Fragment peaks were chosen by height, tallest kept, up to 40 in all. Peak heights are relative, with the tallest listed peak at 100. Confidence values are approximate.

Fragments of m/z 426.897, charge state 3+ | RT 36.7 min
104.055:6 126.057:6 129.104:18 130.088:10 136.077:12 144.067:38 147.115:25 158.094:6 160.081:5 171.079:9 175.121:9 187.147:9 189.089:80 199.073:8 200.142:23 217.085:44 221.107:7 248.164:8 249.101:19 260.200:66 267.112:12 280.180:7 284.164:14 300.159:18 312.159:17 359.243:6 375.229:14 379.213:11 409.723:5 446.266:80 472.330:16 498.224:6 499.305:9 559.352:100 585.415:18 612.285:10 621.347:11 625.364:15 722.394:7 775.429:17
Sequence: REYYPAGLGPR
ID confidence: 70%
Precursor neutral mass: 1277.669 Da
Peak labels:
Imm-Y: 136.077
b4: 612.285
y1: 175.121
y5: 499.305
y1-NH3: 158.094

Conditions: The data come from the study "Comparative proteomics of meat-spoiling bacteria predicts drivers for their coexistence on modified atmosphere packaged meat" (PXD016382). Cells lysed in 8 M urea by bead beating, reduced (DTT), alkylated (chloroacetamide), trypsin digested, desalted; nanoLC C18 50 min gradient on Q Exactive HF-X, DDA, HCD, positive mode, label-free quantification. Sample details: material: bacterial cells; medium: meat simulation medium; time: exponential growth phase. Proteolysis: trypsin. MS/MS on Q Exactive HF-X, fragmentation by HCD.